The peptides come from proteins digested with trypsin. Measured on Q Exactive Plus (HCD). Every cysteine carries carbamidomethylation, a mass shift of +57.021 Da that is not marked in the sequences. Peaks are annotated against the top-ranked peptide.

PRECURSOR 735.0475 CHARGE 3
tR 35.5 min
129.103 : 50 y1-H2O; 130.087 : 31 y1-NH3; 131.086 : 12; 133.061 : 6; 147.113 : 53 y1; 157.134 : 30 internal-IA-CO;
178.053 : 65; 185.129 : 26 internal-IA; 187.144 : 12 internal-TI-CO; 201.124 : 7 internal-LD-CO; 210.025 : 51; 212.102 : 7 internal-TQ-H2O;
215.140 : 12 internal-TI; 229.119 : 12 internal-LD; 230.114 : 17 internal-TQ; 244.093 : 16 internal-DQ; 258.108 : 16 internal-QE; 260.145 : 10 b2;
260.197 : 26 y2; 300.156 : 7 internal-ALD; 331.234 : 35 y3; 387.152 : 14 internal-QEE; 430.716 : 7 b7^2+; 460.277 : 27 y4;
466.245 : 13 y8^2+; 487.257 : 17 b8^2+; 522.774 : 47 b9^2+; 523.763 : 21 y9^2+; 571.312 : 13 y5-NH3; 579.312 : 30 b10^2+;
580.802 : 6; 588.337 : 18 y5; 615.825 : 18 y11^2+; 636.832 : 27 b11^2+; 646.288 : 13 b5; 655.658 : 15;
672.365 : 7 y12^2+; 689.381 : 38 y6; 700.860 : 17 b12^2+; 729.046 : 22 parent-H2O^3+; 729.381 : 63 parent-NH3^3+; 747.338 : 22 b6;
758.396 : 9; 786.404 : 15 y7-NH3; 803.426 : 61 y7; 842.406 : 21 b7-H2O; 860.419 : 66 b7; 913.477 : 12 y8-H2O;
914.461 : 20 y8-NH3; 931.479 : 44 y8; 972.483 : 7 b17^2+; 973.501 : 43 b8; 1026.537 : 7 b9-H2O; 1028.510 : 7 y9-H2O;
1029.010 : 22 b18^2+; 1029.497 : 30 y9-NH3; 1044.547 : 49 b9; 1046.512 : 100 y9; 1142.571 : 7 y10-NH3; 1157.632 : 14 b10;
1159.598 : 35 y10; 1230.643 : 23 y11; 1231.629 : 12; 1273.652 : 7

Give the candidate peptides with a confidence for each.
MKQEETIIALDQNTQEALK
Posterior probability: 0.99
Other candidates: none found